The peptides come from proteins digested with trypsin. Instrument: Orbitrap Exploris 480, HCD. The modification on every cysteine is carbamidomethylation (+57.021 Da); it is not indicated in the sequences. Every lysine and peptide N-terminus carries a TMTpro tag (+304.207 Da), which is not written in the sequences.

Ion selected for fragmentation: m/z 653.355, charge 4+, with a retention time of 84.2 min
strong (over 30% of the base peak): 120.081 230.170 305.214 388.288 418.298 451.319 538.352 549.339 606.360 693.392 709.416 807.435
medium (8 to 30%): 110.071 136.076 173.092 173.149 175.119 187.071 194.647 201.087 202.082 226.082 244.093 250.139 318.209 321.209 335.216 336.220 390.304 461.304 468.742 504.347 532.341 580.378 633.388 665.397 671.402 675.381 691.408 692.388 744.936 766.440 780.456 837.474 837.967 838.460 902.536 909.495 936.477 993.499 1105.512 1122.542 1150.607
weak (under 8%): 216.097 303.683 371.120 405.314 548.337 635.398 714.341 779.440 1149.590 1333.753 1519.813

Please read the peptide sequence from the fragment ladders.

The precursor ion (m/z 653.355, charge 4+) has a neutral mass of 2609.391 Da.

y ions: C-terminus first, starting mass water plus a proton (19.018):
y1 451.319: +432.301 = K(+304.21)
y2 538.352: +87.033 = S
y4 709.416: +171.064 = a mass that would fit G + N
y5 838.460: +129.044 = E
y6 909.495: +71.035 = A
Mass difference, last y ion to MH+: 1700.90 = an unresolved gap

From the N-terminus, the b series, with one proton (1.007) as its origin:
b1 418.298: +417.291 = L/I with the terminal +304.21
b2 549.339: +131.041 = M
b3 606.360: +57.021 = G
b4 693.392: +87.032 = S
b5 807.435: +114.043 = N
b6 936.477: +129.042 = E
b7 993.499: +57.022 = G
b8 1122.542: +129.043 = E

The complement of y 909.495 lies 579.37 from b 1122.542: a mass that would fit F + K(+304.21)

Together the steps give LMGSNEGE[579.37]AE[171.064]SK, with each open stretch written as its mass. Read L as L or I.

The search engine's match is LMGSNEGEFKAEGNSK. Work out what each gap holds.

579.37: FK[+304.2071], 579.371 by calculation
171.064: GN, 171.064 by calculation
The whole peptide comes to 2609.394 Da, against 2609.391 measured.

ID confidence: 0.99
Peaks accounted for:
ion	m/z
y1	451.319
y2	538.352
y4	709.416
y5	838.460
y6	909.495
y7(2+)	671.402
y8(2+)	744.936
y10(2+)	837.967
b1	418.298
b2	549.339
b3	606.360
b4	693.392
b5	807.435
b6	936.477
b7	993.499
b8	1122.542
y4-H2O	691.408
y4-NH3	692.388
b4-H2O	675.381
b8-NH3	1105.512
a1	390.304
a4	665.397
a5	779.440
int. AE-CO	173.092
int. EG	187.071
int. AE	201.087
int. SN	202.082
int. NE-CO	216.097
int. NE-H2O	226.082
int. NE	244.093
int. KA	504.347
int. FK	580.378
int. KAE	633.388
int. GEFK	766.440
int. EFKA	780.456
Imm-F	120.081
intact tag	305.214